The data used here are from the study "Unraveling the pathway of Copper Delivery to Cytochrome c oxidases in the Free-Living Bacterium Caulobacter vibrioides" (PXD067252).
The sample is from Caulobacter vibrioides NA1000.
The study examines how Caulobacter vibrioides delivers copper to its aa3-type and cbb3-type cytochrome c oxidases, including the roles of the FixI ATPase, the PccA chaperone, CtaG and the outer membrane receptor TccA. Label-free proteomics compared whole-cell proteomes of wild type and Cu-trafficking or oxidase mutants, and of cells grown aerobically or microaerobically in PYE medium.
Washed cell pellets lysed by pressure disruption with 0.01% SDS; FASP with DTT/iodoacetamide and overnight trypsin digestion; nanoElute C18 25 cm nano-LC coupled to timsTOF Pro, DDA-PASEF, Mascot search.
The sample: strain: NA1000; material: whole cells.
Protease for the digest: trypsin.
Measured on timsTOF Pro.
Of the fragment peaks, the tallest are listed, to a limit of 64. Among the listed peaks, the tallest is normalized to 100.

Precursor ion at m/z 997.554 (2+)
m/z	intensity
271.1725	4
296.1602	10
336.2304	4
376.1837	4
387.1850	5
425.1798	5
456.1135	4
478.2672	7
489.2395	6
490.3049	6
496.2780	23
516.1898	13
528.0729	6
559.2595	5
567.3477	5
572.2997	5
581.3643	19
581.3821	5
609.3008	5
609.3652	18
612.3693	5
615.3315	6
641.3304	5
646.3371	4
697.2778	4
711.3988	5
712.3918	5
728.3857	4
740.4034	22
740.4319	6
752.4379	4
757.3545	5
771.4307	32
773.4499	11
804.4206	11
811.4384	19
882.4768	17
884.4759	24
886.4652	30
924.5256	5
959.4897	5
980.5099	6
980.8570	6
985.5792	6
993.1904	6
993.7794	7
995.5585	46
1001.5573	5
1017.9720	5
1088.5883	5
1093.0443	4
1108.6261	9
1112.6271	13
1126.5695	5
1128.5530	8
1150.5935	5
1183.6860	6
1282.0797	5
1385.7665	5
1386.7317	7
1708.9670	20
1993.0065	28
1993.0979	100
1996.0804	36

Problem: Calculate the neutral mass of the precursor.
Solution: Using (m/z − 1.00728) × 2, the mass is 1993.093 Da.

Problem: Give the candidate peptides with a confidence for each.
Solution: DLGPIIMAALIDPDGTLLR
Match confidence: 0.99

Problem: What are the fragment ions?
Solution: 271.17: y2-17 | 387.19: int(DGTL) | 478.27: b5-18 | 496.28: b5 | 581.36: a6 | 609.37: b6 | 740.40: b7 | 771.43: y7 | 811.44: b8 | 882.48: b9 | 886.47: y8 | 995.56: b10 | 1112.63: y10 | 1183.69: y11 | 1385.77: y13 | 1708.97: y16